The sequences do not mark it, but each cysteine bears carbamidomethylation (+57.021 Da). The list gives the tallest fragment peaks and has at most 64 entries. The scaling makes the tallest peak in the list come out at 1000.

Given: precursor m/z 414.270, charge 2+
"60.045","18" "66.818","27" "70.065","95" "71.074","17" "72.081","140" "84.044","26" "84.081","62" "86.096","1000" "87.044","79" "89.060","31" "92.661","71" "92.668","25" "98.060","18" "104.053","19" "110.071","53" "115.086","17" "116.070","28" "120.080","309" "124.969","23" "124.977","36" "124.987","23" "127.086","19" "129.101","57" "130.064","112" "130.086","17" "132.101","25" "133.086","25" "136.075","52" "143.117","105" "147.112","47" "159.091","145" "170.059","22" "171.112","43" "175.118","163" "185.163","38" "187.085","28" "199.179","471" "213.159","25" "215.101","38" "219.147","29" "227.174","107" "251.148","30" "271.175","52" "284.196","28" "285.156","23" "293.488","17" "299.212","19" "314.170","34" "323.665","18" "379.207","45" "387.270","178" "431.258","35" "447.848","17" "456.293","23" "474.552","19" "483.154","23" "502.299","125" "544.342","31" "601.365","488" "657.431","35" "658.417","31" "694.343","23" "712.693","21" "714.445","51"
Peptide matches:
  LIVDVIR - leaning, 80%
Observed mass: 826.525 Da
Identified fragments: 86.096 is immonium L/I, 601.365 is y5, 199.179 is a2, 387.270 is y3, 175.118 is y1, 72.081 is immonium V, 502.299 is y4, 227.174 is b2, 271.175 is y2-NH3, 714.445 is y6, 185.163 is int. IV-CO, 215.101 is int. VD, 314.170 is int. VDV, 213.159 is int. IV

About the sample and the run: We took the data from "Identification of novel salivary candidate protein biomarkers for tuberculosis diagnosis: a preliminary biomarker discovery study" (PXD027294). The biological material was derived from Homo sapiens. Sample conditions: material: saliva. Digestion: trypsin. These are HCD spectra acquired on Q Exactive.